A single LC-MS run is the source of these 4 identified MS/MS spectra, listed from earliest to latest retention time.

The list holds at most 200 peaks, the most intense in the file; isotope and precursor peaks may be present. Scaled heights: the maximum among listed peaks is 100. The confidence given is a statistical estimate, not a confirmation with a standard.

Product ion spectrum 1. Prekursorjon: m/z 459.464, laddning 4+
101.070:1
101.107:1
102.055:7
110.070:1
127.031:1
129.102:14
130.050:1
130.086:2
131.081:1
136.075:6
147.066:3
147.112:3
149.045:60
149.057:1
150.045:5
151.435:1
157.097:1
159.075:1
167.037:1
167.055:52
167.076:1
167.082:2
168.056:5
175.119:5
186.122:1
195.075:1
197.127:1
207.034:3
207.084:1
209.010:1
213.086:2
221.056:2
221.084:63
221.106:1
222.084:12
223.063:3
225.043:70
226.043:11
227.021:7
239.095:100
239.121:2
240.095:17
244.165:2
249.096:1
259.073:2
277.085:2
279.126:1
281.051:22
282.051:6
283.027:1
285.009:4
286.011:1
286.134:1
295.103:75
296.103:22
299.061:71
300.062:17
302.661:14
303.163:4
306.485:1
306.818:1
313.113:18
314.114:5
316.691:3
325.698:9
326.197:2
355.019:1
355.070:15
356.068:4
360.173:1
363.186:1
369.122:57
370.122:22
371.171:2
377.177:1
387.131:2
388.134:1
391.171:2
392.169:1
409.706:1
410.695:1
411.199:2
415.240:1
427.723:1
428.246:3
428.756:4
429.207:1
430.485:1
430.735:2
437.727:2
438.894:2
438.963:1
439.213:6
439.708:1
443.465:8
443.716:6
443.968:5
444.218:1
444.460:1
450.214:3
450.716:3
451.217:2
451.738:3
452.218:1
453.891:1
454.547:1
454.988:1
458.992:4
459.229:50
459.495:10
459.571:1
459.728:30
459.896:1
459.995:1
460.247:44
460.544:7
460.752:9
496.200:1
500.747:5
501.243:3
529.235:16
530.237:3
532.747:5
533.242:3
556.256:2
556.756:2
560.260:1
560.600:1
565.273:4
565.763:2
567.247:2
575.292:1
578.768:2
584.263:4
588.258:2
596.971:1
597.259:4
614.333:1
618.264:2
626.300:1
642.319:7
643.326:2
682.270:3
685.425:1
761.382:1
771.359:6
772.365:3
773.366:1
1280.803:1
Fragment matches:
529.235 → b4
302.661 → y5++
443.465 → prec-CH4SO++++
102.055 → imm. E
642.319 → b5
771.359 → b6
443.716 → prec-CH4SO++++ isotope
443.968 → prec-CH4SO++++ 2nd isotope
532.747 → y9++
175.119 → y1
303.163 → y5++ isotope
597.259 → y10++
501.243 → a4
450.716 → y8-H2O++ isotope
530.237 → b4 isotope
450.214 → y8-H2O++
772.365 → b6 isotope
588.258 → y10-H2O++
451.217 → y8-H2O++ 2nd isotope
643.326 → b5 isotope
773.366 → b6 2nd isotope
444.218 → prec-CH4SO++++ 3rd isotope
360.173 → y6++
306.485 → y8+++
410.695 → y7++
306.818 → y8+++ isotope
377.177 → b6-H2O++
Rank 1: NREEIEM(ox)PTDSRGER [fairly high, 90%]
Modifications: oxidation on M7; Explained intensity: 10%; Measured neutral mass: 1833.827 Da; Residues whose order the peaks leave open: N1-E4, S11-E14

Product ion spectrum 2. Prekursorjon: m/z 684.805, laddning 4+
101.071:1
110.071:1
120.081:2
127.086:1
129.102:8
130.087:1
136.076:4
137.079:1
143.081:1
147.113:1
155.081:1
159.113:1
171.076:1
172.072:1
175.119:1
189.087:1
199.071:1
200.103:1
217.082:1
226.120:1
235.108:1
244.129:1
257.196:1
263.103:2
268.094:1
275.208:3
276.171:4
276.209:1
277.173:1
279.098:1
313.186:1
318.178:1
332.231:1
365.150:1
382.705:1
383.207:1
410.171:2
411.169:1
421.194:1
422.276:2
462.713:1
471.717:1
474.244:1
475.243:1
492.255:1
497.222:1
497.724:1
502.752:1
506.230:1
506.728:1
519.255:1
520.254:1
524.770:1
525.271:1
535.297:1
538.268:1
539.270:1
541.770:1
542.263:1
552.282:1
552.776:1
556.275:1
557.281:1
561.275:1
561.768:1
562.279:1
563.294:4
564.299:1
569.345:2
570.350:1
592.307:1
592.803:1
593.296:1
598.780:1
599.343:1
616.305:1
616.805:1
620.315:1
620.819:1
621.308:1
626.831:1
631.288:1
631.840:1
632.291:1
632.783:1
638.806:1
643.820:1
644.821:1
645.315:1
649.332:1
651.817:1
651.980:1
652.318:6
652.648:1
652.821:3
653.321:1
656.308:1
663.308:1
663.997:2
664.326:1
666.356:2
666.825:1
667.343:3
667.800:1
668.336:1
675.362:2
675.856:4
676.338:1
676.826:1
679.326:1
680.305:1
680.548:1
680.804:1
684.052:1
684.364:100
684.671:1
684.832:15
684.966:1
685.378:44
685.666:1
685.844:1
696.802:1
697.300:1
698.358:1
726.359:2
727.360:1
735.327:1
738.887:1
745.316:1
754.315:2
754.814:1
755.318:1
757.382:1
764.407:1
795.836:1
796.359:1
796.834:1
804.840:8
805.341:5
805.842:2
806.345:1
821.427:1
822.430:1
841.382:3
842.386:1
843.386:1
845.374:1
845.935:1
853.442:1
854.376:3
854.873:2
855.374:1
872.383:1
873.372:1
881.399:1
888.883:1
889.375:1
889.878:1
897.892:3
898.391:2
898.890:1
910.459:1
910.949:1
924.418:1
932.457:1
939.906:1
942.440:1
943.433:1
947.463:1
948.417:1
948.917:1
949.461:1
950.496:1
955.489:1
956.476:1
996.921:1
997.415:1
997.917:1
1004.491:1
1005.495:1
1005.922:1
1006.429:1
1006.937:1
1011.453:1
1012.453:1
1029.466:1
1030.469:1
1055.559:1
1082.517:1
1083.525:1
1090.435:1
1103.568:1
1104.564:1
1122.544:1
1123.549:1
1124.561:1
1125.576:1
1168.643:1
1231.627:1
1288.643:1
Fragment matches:
129.102 → y1-H2O
804.840 → y14++
805.341 → y14++ isotope
563.294 → b5
136.076 → imm. Y
854.376 → y15++
897.892 → y16++
841.382 → b7
898.391 → y16++ isotope
854.873 → y15++ isotope
754.315 → y13++
805.842 → y14++ 2nd isotope
726.359 → b6
147.113 → y1
948.417 → y17++
1011.453 → b9-H2O
754.814 → y13++ isotope
696.802 → y12++
948.917 → y17++ isotope
564.299 → b5 isotope
1029.466 → b9
506.230 → b9-H2O++
842.386 → b7 isotope
1006.429 → y18++ isotope
519.255 → y5
1005.922 → y18++
492.255 → b4
898.890 → y16++ 2nd isotope
855.374 → y15++ 2nd isotope
1012.453 → b9-H2O isotope
697.300 → y12++ isotope
727.360 → b6 isotope
997.415 → y18-H2O++ isotope
996.921 → y18-H2O++
942.440 → b8
1030.469 → b9 isotope
474.244 → b4-H2O
130.087 → y1-NH3
755.318 → y13++ 2nd isotope
471.717 → b8++
888.883 → y16-H2O++
632.291 → y11++
535.297 → a5
795.836 → y14-H2O++
680.548 → prec-NH3++++
1006.937 → y18++ 2nd isotope
745.316 → y13-H2O++
506.728 → b9-H2O++ isotope
997.917 → y18-H2O++ 2nd isotope
462.713 → b8-H2O++
680.804 → prec-NH3++++ isotope
845.374 → y15-H2O++
735.327 → y7
520.254 → y5 isotope
698.358 → a6
924.418 → b8-H2O
843.386 → b7 2nd isotope
680.305 → prec-H2O++++
421.194 → b7++
939.906 → y17-NH3++
475.243 → b4-H2O isotope
318.178 → y3
137.079 → imm. Y isotope
244.129 → y2-NH3
806.345 → y14++ 3rd isotope
Rank 1: RAYTAYDTSVTDEERNETDSNGNK [high, 99%]
Modifications: none; Explained intensity: 23%; Measured neutral mass: 2735.191 Da; Residues whose order the peaks leave open: R1-T4, E14-E17, T18-D19, S20-N21, G22-N23

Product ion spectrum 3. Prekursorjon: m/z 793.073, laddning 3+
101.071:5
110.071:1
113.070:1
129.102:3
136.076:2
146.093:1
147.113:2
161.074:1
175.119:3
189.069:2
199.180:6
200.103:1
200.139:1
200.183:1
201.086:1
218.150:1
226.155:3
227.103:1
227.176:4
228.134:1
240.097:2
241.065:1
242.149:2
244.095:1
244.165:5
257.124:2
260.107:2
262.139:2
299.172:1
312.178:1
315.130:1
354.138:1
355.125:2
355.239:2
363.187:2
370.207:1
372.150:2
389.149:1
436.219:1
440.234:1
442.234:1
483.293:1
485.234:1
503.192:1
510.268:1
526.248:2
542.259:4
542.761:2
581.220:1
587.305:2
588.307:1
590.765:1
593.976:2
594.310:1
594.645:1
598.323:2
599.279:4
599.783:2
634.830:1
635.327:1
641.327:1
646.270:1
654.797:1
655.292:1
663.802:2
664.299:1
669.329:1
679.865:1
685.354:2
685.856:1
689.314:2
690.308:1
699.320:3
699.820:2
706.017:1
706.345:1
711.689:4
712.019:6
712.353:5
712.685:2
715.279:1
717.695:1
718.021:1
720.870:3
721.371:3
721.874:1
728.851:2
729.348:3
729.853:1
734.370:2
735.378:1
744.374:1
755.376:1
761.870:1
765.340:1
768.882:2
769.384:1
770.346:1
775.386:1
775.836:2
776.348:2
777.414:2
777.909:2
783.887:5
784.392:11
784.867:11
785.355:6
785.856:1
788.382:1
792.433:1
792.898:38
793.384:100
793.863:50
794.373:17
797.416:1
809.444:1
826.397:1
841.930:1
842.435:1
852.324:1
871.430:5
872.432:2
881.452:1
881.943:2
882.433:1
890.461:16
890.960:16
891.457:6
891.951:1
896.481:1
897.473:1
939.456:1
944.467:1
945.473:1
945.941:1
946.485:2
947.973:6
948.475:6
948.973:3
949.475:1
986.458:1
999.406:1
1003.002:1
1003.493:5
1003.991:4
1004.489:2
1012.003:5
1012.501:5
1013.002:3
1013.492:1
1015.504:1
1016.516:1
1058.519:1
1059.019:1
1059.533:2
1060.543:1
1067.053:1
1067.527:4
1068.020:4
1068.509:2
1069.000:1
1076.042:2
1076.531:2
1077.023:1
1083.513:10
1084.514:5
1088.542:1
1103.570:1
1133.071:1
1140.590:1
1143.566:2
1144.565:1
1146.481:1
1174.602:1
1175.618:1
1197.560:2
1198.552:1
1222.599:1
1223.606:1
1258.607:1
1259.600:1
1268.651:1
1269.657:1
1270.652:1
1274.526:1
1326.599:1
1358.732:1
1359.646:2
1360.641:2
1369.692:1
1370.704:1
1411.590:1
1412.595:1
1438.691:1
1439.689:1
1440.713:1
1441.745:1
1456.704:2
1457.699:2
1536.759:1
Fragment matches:
890.960 → y17++ isotope
890.461 → y17++
891.457 → y17++ 2nd isotope
199.180 → a2
948.475 → y18++ isotope
947.973 → y18++
244.165 → y2
1012.501 → y19++ isotope
101.071 → imm. Q
1012.003 → y19++
1003.493 → y19-NH3++
1068.020 → b20++ isotope
1067.527 → b20++
1003.991 → y19-NH3++ isotope
227.176 → b2
720.870 → y14++
129.102 → y1-H2O
721.371 → y14++ isotope
948.973 → y18++ 2nd isotope
1013.002 → y19++ 2nd isotope
147.113 → y1
355.239 → b3
1076.042 → y20++
372.150 → int. QQD
1004.489 → y19-NH3++ 2nd isotope
881.943 → y17-NH3++
777.414 → y15++
685.354 → y13++
777.909 → y15++ isotope
598.323 → b5
891.951 → y17++ 3rd isotope
881.452 → y17-H2O++
312.178 → y5++
1003.002 → b19++
1440.713 → y14
510.268 → y4
721.874 → y14++ 2nd isotope
685.856 → y13++ isotope
1369.692 → y13
1268.651 → y12
717.695 → y20+++
635.327 → y12++ isotope
110.071 → imm. H
1140.590 → y10
1058.519 → b20-H2O++
200.183 → a2 isotope
841.930 → y16++
370.207 → int. LQQ
1059.019 → b20-H2O++ isotope
842.435 → y16++ isotope
949.475 → y18++ 3rd isotope
485.234 → int. LQQD
809.444 → y7
634.830 → y12++
1370.704 → y13 isotope
1269.657 → y12 isotope
1270.652 → y12 2nd isotope
939.456 → y18-NH3++
483.293 → b4
Rank 1: ILQQDPEIATGAGHHSVIHEPK [fairly high, 90%]
Modifications: none; Explained intensity: 26%; Measured neutral mass: 2376.197 Da; Residues whose order the peaks leave open: G11-A12, G13-H15, S16-V17
Probably mixed in: KPTDGAAGVVYYTDK (2+, m/z 792.90): b2 226.155, y2 262.139, y3 363.187, y4 526.248, b7 641.327, y5 689.314, y6 788.382, b9 797.416, b10 896.481, y8 944.467, y9 1015.504, y11 1143.566, y13 1359.646, b14 1438.691, y14 1456.704

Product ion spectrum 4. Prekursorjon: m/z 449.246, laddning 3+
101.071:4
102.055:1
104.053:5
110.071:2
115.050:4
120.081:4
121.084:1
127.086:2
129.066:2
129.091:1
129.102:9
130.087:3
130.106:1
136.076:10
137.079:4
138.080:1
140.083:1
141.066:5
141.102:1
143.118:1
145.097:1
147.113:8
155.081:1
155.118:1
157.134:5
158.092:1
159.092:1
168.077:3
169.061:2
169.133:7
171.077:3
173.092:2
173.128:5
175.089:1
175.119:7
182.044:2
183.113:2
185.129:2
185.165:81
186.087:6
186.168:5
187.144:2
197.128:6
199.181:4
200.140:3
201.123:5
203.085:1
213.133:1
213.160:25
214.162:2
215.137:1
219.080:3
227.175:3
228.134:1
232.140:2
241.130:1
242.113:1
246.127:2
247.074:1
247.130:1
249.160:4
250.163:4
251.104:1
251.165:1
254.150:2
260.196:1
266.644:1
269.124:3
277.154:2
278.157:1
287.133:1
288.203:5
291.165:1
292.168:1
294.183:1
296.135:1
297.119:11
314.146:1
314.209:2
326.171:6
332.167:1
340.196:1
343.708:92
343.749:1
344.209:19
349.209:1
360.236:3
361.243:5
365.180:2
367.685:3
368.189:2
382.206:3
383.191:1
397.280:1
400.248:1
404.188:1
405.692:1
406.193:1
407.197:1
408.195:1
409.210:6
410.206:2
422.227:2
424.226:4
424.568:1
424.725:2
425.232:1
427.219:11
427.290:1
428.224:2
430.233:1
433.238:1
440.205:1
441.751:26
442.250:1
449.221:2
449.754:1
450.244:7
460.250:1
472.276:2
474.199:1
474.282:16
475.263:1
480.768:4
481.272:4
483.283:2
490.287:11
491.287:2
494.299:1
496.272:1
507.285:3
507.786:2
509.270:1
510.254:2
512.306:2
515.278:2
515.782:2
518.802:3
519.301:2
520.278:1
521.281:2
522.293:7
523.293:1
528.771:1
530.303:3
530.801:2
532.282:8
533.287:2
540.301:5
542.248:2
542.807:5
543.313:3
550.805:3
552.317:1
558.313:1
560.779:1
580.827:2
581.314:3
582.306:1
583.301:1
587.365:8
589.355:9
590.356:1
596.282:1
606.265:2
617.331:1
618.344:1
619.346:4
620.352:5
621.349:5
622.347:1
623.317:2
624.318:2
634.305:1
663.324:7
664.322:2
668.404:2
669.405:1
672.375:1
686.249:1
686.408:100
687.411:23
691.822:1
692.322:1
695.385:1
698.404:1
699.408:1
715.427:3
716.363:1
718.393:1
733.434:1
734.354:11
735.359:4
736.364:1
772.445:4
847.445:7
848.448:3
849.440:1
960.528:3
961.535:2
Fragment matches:
734.354 → y7
129.102 → y1-H2O
147.113 → y1
532.282 → y5
847.445 → y8
663.324 → y6
186.087 → b3
104.053 → imm. M
480.768 → y9++
424.226 → y8++
115.050 → b2
481.272 → y9++ isotope
735.359 → y7 isotope
130.087 → y1-NH3
848.448 → y8 isotope
367.685 → y7++
360.236 → y3
530.303 → y10++
168.077 → b3-H2O
960.528 → y9
269.124 → b4-H2O
580.827 → y11++
664.322 → y6 isotope
368.189 → y7++ isotope
424.725 → y8++ isotope
530.801 → y10++ isotope
533.287 → y5 isotope
961.535 → y9 isotope
287.133 → b4
158.092 → a3
266.644 → y5++
736.364 → y7 2nd isotope
332.167 → y6++
475.263 → y4
130.106 → y1-H2O isotope
Rank 1: GGATVILAMGDGRK [fairly high, 90%]
Modifications: none; Explained intensity: 14%; Measured neutral mass: 1344.716 Da; Residues whose order the peaks leave open: G12-R13
Probably mixed in: VIPVETIK (2+, m/z 449.78): b2 213.160, y2 260.196, y3 361.243, y4 490.287, y5 589.355, y6 686.408

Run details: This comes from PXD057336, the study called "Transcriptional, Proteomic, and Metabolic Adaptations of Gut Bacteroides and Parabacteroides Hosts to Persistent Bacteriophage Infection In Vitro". The study asks how gut Bacteroides and Parabacteroides hosts adapt to persistent phage infection (crAss-like and other phages), allowing phage and host to coexist. Four phage-host pairs were serially co-cultured with phage, or without phage as controls, for 5 days in FAB medium, with 4 biological replicates each. Cell pellets and culture supernatants were collected at mid-log phase on day 5 for proteomics. Digested with trypsin. Instrument: Orbitrap Exploris 480; fragmentation: HCD.